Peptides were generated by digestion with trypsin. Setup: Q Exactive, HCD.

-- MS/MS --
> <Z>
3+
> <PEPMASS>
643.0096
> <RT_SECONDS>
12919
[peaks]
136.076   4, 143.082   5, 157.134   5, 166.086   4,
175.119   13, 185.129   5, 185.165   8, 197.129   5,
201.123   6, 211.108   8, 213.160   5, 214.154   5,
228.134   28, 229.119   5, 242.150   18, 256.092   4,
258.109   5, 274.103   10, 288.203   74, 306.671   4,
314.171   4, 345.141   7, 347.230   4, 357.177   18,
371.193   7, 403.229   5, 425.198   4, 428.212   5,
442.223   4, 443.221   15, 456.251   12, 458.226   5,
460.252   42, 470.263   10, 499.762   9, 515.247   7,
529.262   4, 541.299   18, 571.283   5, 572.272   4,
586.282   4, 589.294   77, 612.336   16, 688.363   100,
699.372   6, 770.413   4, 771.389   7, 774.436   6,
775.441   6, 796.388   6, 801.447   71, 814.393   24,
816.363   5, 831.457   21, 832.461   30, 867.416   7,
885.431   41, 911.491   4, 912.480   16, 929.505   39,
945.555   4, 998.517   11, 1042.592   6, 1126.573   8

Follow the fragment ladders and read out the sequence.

From precursor m/z 643.0096 and charge 3+, the neutral mass comes to 1926.007 Da.

From the C-terminus, the y series, with water plus one proton (19.018) as its origin:
y1 175.119: +156.101 = R
y2 288.203: +113.084 = L/I
y3 403.229: +115.026 = D
y4 460.252: +57.023 = G
y5 589.294: +129.042 = E
y6 688.363: +99.069 = V
y7 801.447: +113.084 = L/I
y8 929.505: +128.058 = Q
y9 1042.592: +113.087 = L/I
The gap from the last y ion to the whole peptide (MH+) is 884.42, which corresponds to a gap, left open

b ladder from the N-terminus, baseline proton = 1.007:
b2 228.134: +227.127 = a gap consistent with A + R, or L/I + N, or Q + V
b3 357.177: +129.043 = E
b4 470.263: +113.086 = L/I
b5 541.299: +71.036 = A
b6 612.336: +71.037 = A
b7 699.372: +87.036 = S
b8 814.393: +115.021 = D
b9 885.431: +71.038 = A
b10 998.517: +113.086 = L/I
b11 1126.573: +128.056 = Q

That gives <gap 227.127>ELAASDALQLVEGDLR; these steps do not settle the rest. Read L as L or I.

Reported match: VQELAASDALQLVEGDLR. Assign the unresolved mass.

The gap of 227.127 is VQ, calculated 227.127.
Total: 1926.006 Da calculated, 1926.007 Da from the precursor.

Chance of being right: 99%
Fragment ions: y1 (175.119) | y2 (288.203) | y3 (403.229) | y4 (460.252) | y5 (589.294) | y6 (688.363) | y7 (801.447) | y8 (929.505) | y9 (1042.592) | b2 (228.134) | b3 (357.177) | b4 (470.263) | b5 (541.299) | b6 (612.336) | b7 (699.372) | b8 (814.393) | b9 (885.431) | b10 (998.517) | b11 (1126.573) | y4-17 (443.221) | y5-18 (571.283) | y5-17 (572.272) | y8-18 (911.491) | y8-17 (912.480) | y8-18^2+ (456.251) | b2-17 (211.108) | b8-18 (796.388) | b9-18 (867.416) | internal-LA-28 (157.134) | internal-LA (185.129) | internal-LV-28 (185.165) | internal-VE-28 (201.123) | internal-LV (213.160) | internal-VE (229.119) | internal-ASD-18 (256.092) | internal-QE (258.109) | internal-ASD (274.103) | internal-ELA (314.171) | internal-AASD (345.141) | internal-QEL (371.193) | internal-DALQ (428.212)
Another precursor seems to contribute: AAVSADSSGSFIGGGELASLK (3+), giving b2 (143.082) | b3 (242.150) | y3 (347.230) | b6 (515.247) | y8 (774.436) | y9 (831.457)